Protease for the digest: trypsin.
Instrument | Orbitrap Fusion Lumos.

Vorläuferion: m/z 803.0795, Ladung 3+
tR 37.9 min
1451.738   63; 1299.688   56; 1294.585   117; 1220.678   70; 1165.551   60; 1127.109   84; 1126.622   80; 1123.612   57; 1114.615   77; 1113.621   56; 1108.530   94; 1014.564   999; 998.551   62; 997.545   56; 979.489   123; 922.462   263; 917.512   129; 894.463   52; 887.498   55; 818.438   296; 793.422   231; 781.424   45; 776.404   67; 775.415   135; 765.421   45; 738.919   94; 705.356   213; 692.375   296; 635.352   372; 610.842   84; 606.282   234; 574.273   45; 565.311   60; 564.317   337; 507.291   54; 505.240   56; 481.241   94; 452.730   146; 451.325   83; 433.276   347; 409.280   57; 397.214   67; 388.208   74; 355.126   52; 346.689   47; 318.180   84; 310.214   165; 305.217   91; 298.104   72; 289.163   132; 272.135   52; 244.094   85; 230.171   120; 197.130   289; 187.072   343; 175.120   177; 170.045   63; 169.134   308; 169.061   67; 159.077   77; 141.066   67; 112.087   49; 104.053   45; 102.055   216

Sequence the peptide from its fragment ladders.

The precursor appears at m/z 803.0795 with charge 3+; its neutral mass is 2406.217 Da.

Here is the y series, read from the C-terminus and starting from water plus a proton (19.018):
y1 175.120: +156.102 = R
y2 289.163: +114.043 = N
y4 505.240: +216.077 = a gap (could be D + T, or E + S, in either order)
y5 606.282: +101.042 = T
y6 705.356: +99.074 = V
y7 818.438: +113.082 = L/I
y8 917.512: +99.074 = V
y9 1014.564: +97.052 = P
y10 1113.621: +99.057 = V
y ion 1299.688: +186.067 = a gap (could be W, or A + D, or E + G, in either order)
The whole peptide (MH+) lies 1107.54 above the last y ion, matching a gap of unknown composition

b series, N-terminal residue first, counted from a proton (1.007):
b1 433.276: +432.269 = Q with the terminal +304.21
b2 564.317: +131.041 = M
b3 635.352: +71.035 = A
b4 692.375: +57.023 = G
b5 793.422: +101.047 = T
b6 922.462: +129.040 = E
b7 979.489: +57.027 = G
b8 1108.530: +129.041 = E
b9 1165.551: +57.021 = G
b10 1294.585: +129.034 = E

These singly charged ions give only part of the sequence: (tmtpro)-QMAGTEGEGEVPVLVT<216.077>NR. Any L could be I.

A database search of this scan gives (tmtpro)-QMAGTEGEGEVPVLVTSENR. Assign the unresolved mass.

216.077 Da is SE, whose residues add up to 216.075.
Total: 2406.202 Da calculated, 2406.217 Da from the precursor.

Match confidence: 0.99
Marked peaks: 102.06 imm E; 104.05 imm M; 112.09 imm R-NH3; 141.07 internal GT-H2O; 159.08 internal GT; 169.06 internal EG-H2O; 169.13 internal VP-CO; 175.12 y(1); 187.07 internal EG; 197.13 internal VP; 244.09 internal EN; 272.14 y(2)-NH3; 289.16 y(2); 305.22 whole tag; 310.21 internal PVL; 409.28 internal VPVL; 433.28 b(1); 505.24 y(4); 564.32 b(2); 606.28 y(5); 635.35 b(3); 692.38 b(4); 705.36 y(6); 775.42 b(5)-H2O; 776.40 b(5)-NH3; 793.42 b(5); 818.44 y(7); 917.51 y(8); 922.46 b(6); 979.49 b(7); 997.55 y(9)-NH3; 998.55 y(9)-NH3 iso1; 1014.56 y(9); 1108.53 b(8); 1113.62 y(10); 1165.55 b(9); 1294.59 b(10); 1299.69 y(12)